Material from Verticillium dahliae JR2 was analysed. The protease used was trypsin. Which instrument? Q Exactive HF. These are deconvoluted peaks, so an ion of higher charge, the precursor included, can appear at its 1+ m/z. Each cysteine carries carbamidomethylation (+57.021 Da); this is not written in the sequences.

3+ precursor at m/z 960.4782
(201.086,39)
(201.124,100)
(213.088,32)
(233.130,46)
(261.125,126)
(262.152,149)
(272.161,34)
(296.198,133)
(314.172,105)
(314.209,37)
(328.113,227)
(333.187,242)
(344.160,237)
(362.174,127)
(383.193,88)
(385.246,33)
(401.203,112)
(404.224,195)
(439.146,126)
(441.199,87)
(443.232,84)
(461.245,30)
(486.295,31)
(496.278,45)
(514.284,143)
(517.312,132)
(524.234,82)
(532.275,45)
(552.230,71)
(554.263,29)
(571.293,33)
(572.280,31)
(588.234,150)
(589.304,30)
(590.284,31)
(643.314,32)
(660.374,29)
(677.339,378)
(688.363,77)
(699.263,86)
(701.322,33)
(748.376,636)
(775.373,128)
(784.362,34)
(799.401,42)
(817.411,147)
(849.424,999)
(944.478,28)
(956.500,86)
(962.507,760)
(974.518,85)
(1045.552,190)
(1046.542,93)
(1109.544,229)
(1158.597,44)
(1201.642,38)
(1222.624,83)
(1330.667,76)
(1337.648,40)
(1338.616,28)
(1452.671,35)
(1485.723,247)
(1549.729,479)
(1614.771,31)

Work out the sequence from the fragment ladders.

The precursor has m/z 960.4782 and charge 3+, which gives a neutral mass of 2878.413 Da.

Starting from water plus a proton (19.018), the y series reads from the C-terminus:
y2 262.152: +243.134 = maybe D + K, or R + S; order not shown
y3 333.187: +71.035 = A
y4 404.224: +71.037 = A
y5 517.312: +113.088 = L/I
y6 677.339: +160.027 = C(+57.02)
y7 748.376: +71.037 = A
y8 849.424: +101.048 = T
y9 962.507: +113.083 = L/I
y10 1109.544: +147.037 = M(+15.99)
y11 1222.624: +113.080 = L/I
y12 1337.648: +115.024 = D
y13 1452.671: +115.023 = D
y14 1549.729: +97.058 = P
What is left from the last y ion to MH+: 1329.69 = residues not identified by this step

b ladder as read from the N-terminus, with a proton (1.007) as the base:
b2 201.124: +200.117 = maybe L/I + S, or T + V; order not shown
b3 314.209: +113.085 = L/I
b4 385.246: +71.037 = A
b5 514.284: +129.038 = E
b(n) 974.518: +460.234 = residues not identified by this step
b(n) 1045.552: +71.034 = A
b(n) 1201.642: +156.090 = maybe R, or G + V; order not shown
b(n) 1330.667: +129.025 = E

These steps get as far as {200.117}LAE{460.234}A{156.090}EPDDLM[Oxidation]LTACLAA{243.134}, leaving the gaps open. L is written for L/I.

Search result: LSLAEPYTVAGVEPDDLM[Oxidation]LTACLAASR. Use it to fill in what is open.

200.117 = LS (calculated 200.116)
460.234 = PYTV (calculated 460.232)
156.090 = GV (calculated 156.090)
243.134 = SR (calculated 243.133)
The peptide's calculated mass is 2878.409 Da.

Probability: 99%
Annotated peaks: y2 at 262.152 | y3 at 333.187 | y4 at 404.224 | y5 at 517.312 | y6 at 677.339 | y7 at 748.376 | y8 at 849.424 | y9 at 962.507 | y10 at 1109.544 | y11 at 1222.624 | y12 at 1337.648 | y13 at 1452.671 | y14 at 1549.729 | y14^2 at 775.373 | b2 at 201.124 | b3 at 314.209 | b4 at 385.246 | b5 at 514.284 | b9 at 974.518 | b10 at 1045.552 | b12 at 1201.642 | b13 at 1330.667 | y15-CH4SO at 1614.771 | b3-H2O at 296.198 | b5-H2O at 496.278 | b9-H2O at 956.500 | a5 at 486.295 | internal-AE at 201.086 | internal-PD at 213.088 | internal-PY-CO at 233.130 | internal-PY at 261.125 | internal-SLA at 272.161 | internal-LAE at 314.172 | internal-PDD at 328.113 | internal-PYT-H2O at 344.160 | internal-PYT at 362.174 | internal-GVEP at 383.193 | internal-SLAE at 401.203 | internal-VEPD at 441.199 | internal-PYTVA at 532.275 | internal-PDDLM[Oxidation] at 588.234